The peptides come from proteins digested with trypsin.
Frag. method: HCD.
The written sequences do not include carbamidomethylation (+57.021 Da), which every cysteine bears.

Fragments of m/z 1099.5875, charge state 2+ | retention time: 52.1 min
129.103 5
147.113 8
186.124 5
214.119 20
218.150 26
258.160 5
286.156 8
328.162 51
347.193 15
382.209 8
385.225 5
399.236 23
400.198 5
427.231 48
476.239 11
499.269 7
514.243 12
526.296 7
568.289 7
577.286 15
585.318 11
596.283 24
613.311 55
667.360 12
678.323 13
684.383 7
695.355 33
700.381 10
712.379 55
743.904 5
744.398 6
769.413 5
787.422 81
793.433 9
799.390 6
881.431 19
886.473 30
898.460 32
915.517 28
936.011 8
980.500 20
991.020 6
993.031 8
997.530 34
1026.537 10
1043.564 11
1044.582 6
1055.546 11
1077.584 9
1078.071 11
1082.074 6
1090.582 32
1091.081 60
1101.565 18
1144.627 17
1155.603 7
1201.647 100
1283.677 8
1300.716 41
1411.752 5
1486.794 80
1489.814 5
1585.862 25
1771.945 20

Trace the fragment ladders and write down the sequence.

With a charge of 2+, the precursor at m/z 1099.5875 amounts to 2197.160 Da as a neutral molecule.

The y series is read from the C-terminus and starts from water plus a proton (19.018):
y1 147.113: +128.095 = K
y2 218.150: +71.037 = A
y3 347.193: +129.043 = E
y4 476.239: +129.046 = E
y5 577.286: +101.047 = T
y7 787.422: +210.136 = a gap that could be L/I + P
y8 915.517: +128.095 = K
y10 1144.627: +229.110 = a gap that could be Q + T
y11 1201.647: +57.020 = G
y12 1300.716: +99.069 = V
y13 1486.794: +186.078 = W
y14 1585.862: +99.068 = V
y15 1771.945: +186.083 = W
From the last y ion to the intact peptide (MH+): 426.22 = a gap that this step does not resolve

b series | from N-terminus | start H+ (1.007):
b2 214.119: +213.112 = a gap that could be G + R, or N + V
b3 328.162: +114.043 = N
b4 427.231: +99.069 = V
b5 613.311: +186.080 = W
b6 712.379: +99.068 = V
b7 898.460: +186.081 = W
b8 997.530: +99.070 = V
b10 1155.603: +158.073 = a gap that could be A + S, or G + T
b12 1411.752: +256.149 = a gap that could be K + Q

The complement of y 1144.627 lies 101.05 from b 1155.603: T
The complement of y 915.517 lies 128.06 from b 1155.603: Q

Result: [gap 213.112]NVWVWVGTQK[gap 210.136]TEEAK, incomplete where a mass is shown.

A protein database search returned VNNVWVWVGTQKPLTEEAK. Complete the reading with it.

213.112 Da is VN, whose residues add up to 213.111.
210.136 Da is PL, whose residues add up to 210.137.
The whole peptide comes to 2197.153 Da, against 2197.160 measured.

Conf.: very strong, 99%
Identified fragments: y1 = 147.113, y2 = 218.150, y3 = 347.193, y4 = 476.239, y5 = 577.286, y7 = 787.422, y8 = 915.517, y10 = 1144.627, y11 = 1201.647, y12 = 1300.716, y13 = 1486.794, y13++ = 743.904, y14 = 1585.862, y14++ = 793.433, y15 = 1771.945, y15++ = 886.473, y16++ = 936.011, y17++ = 993.031, b2 = 214.119, b3 = 328.162, b4 = 427.231, b5 = 613.311, b6 = 712.379, b7 = 898.460, b8 = 997.530, b10 = 1155.603, b12 = 1411.752, b17++ = 991.020, b18++ = 1026.537, y1-H2O = 129.103, y7-H2O = 769.413, b5-NH3 = 596.283, b6-NH3 = 695.355, b7-NH3 = 881.431, b8-NH3 = 980.500, a2 = 186.124, a4 = 399.236, a5 = 585.318, a6 = 684.383, p-H2O++ = 1090.582, p-NH3++ = 1091.081, internal VW-CO = 258.160, internal VW = 286.156, internal VWV = 385.225, internal NVW = 400.198, internal NVWV = 499.269, internal NNVW = 514.243